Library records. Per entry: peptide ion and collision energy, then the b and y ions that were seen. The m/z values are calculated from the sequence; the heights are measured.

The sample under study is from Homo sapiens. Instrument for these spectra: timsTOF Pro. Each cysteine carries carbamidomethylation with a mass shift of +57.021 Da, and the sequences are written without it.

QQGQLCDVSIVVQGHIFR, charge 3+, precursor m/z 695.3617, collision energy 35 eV
257.1244 543 b2
314.1459 999 b3
322.1874 272 y2
379.2088 838 y6(2+)
428.7430 279 y7(2+)
435.2714 397 y3
442.2045 536 b4
478.2773 661 y8(2+)
555.2885 382 b5
572.3303 485 y4
578.3353 507 y10(2+)
627.8695 507 y11(2+)
629.3518 507 y5
715.3192 338 b6
757.4104 419 y6
765.3983 514 y13(2+)
821.9403 735 y14(2+)
830.3461 257 b7
856.4788 705 y7
914.4803 323 y16(2+)
955.5472 419 y8
978.5096 433 y17(2+)
1016.4466 433 b9
1068.6312 485 y9
1155.6633 81 y10
1327.6675 301 b12
1369.7587 73 y12

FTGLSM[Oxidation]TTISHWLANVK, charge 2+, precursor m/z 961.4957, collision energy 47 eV
246.1812 427 y2
306.1448 398 b3
360.2242 919 y3
419.2289 348 b4
431.2613 999 y4
506.2609 637 b5
544.3453 528 y5
653.2963 188 b6
730.4246 319 y6
754.3440 297 b7
855.3917 463 b8
867.4835 275 y7
954.5156 405 y8
968.4758 159 b9
1055.5078 80 b10
1067.5996 87 y9
1168.6473 87 y10
1192.5667 166 b11
1269.6949 203 y11
1378.6460 246 b12
1416.7303 427 y12
1503.7625 239 y13

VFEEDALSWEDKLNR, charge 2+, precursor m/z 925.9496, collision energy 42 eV
289.1619 537 y2
376.1867 999 b3
402.2459 962 y3
505.2293 567 b4
530.3409 328 y4
620.2562 515 b5
645.3679 231 y5
691.2933 686 b6
774.4105 373 y6
804.3774 320 b7
891.4094 186 b8
960.4897 365 y7
1047.5217 663 y8
1160.6058 634 y9
1231.6429 253 y10
1346.6699 164 y11

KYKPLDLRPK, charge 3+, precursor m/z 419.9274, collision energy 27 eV
244.1656 159 y2
259.1603 121 b4(2+)
292.1656 631 b2
373.2158 285 b6(2+)
400.2667 368 y3
419.7609 335 y7(2+)
420.2605 417 b3
483.8084 445 y8(2+)
513.3508 724 y4
628.3777 999 y5
741.4617 505 y6
745.4243 66 b6
838.5145 582 y7

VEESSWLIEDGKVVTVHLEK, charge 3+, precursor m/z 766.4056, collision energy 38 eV
229.1183 272 b2
276.1554 512 y2
358.1609 380 b3
389.2395 182 y3
445.1929 256 b4
526.2984 289 y4
612.8510 801 y11(2+)
625.3668 627 y5
677.3723 537 y12(2+)
687.3328 173 b12(2+)
726.4145 512 y6
733.9143 495 y13(2+)
790.4564 503 y14(2+)
825.4829 479 y7
831.3883 405 b7
883.4960 743 y15(2+)
924.5513 272 y8
927.0120 652 y16(2+)
970.5280 999 y17(2+)
1035.0493 421 y18(2+)
1052.6462 454 y9
1099.5706 264 y19(2+)
1109.6677 421 y10
1224.6947 182 y11
1353.7373 99 y12

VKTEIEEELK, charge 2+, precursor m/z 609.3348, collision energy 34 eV
260.1969 676 y2
389.2395 676 y3
458.2609 714 b4
518.2820 704 y4
571.3450 504 b5
647.3246 533 y5
700.3876 552 b6
760.4087 999 y6
829.4302 390 b7
889.4513 438 y7
958.4728 266 b8
990.4990 590 y8
1071.5569 114 b9
1118.5940 228 y9

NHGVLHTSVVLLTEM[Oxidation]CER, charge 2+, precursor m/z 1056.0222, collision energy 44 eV
252.1091 637 b2
304.1616 999 y2
309.1306 712 b3
408.1990 175 b4
521.2831 762 b5
611.2276 162 y4
658.3420 749 b6
759.3896 687 b7
841.3179 512 y6
954.4019 312 y7
1044.5585 137 b10
1067.4860 762 y8
1270.7267 849 b12
1590.7615 137 y13

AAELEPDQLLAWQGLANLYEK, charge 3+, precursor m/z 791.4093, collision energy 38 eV
272.1241 597 b3
385.2082 571 b4
439.2187 882 y3
514.2507 661 b5
611.3035 779 b6
737.3828 999 y6
850.4669 779 y7
854.3890 558 b8
907.4883 272 y8
967.4731 558 b9
1035.5470 714 y9
1151.5942 688 b11
1292.6633 389 y11

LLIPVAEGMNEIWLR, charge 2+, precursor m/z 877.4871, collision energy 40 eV
227.1754 696 b2
340.2595 999 b3
437.3122 484 b4
474.2823 535 y3
536.3807 121 b5
587.3664 484 y4
607.4178 575 b6
716.4090 414 y5
736.4603 101 b7
793.4818 636 b8
830.4519 646 y6
961.4924 272 y7
1018.5139 343 y8
1147.5564 626 y9
1218.5936 777 y10
1317.6620 565 y11
1414.7147 726 y12
1527.7988 222 y13

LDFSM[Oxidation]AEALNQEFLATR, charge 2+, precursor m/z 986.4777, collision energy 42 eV
347.2037 677 y3
460.2878 440 y4
463.2187 559 b4
607.3562 849 y5
681.2913 999 b6
736.3988 838 y6
810.3339 548 b7
864.4574 118 y7
881.3710 118 b8
978.5003 698 y8
994.4550 107 b9
1091.5844 333 y9
1162.6215 107 y10
1362.7012 118 y12
1625.7516 118 b14

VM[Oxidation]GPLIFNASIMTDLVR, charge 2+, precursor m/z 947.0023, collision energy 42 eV
247.1111 266 b2
304.1326 821 b3
387.2714 921 y3
502.2984 411 y4
514.2694 422 b5
603.3461 710 y5
627.3535 999 b6
734.3865 621 y6
774.4219 333 b7
847.4706 655 y7
934.5026 244 y8
1005.5397 355 y9
1119.5826 278 y10
1159.6180 266 b11
1266.6511 500 y11
1379.7351 255 y12

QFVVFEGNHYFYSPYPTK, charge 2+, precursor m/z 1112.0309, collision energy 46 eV
248.1605 523 y2
276.1343 467 b2
345.2133 392 y3
375.2027 458 b3
474.2711 210 b4
508.2766 266 y4
605.3293 999 y5
621.3395 364 b5
692.3614 770 y6
750.3821 163 b6
807.4036 210 b7
855.4247 215 y7
921.4465 322 b8
1002.4931 224 y8
1058.5054 47 b9
1165.5564 173 y9
1221.5687 215 b10
1302.6154 51 y10
1416.6583 51 y11
1473.6797 210 y12
1531.7004 126 b12
1602.7223 187 y13
1618.7325 224 b13

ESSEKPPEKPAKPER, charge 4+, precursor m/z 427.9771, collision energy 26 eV
304.1616 221 y2
349.2032 718 y6(2+)
401.2143 999 y3
413.2507 373 y7(2+)
526.2984 524 y9(2+)
529.3093 502 y4
555.2773 443 b10(2+)
574.8248 756 y10(2+)
600.3464 902 y5
658.3043 243 b6
697.3992 967 y6
755.3570 254 b7
825.4941 248 y7
954.5367 340 y8
1051.5895 346 y9